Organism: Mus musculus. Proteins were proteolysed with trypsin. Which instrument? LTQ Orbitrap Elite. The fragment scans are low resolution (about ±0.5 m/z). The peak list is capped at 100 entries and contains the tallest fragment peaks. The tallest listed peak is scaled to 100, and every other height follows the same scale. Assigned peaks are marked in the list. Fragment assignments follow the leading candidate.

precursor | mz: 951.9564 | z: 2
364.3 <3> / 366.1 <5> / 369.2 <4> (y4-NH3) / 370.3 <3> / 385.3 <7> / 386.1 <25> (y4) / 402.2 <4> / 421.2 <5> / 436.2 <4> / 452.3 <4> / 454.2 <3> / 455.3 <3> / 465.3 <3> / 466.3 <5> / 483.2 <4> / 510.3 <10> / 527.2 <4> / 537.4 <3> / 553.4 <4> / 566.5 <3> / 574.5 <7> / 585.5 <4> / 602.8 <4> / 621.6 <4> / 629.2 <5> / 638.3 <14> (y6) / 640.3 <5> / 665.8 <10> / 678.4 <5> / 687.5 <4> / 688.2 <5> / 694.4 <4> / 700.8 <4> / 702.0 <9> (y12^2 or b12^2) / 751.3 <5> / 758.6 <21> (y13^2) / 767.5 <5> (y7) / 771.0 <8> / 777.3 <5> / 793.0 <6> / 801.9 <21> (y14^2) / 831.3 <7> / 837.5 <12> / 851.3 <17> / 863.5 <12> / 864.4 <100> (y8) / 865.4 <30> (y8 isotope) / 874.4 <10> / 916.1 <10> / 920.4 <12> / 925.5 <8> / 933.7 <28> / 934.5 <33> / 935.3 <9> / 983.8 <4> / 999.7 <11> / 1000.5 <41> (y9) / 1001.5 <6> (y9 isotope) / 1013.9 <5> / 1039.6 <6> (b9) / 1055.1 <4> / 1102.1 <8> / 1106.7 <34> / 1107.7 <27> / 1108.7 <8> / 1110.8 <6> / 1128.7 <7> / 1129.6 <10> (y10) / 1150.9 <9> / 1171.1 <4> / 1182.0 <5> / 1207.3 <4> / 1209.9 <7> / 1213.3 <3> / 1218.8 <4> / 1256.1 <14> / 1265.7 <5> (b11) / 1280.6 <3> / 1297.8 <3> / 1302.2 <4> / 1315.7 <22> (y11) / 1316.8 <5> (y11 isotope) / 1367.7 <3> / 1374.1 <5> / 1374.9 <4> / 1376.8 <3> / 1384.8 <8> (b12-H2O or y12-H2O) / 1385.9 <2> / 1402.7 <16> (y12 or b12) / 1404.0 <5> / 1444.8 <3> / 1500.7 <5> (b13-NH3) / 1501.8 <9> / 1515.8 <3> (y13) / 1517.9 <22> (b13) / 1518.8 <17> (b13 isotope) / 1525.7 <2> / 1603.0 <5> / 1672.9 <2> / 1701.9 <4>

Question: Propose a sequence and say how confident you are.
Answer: NSVSLSWEK[Label:13C(6)15N(2)]PEHDGGSR[Label:13C(6)15N(4)]
Est. probability: 0.99

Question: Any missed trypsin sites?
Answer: Zero.

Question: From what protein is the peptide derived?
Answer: Titin (Ttn, A2ASS6), residues 23852 to 23868.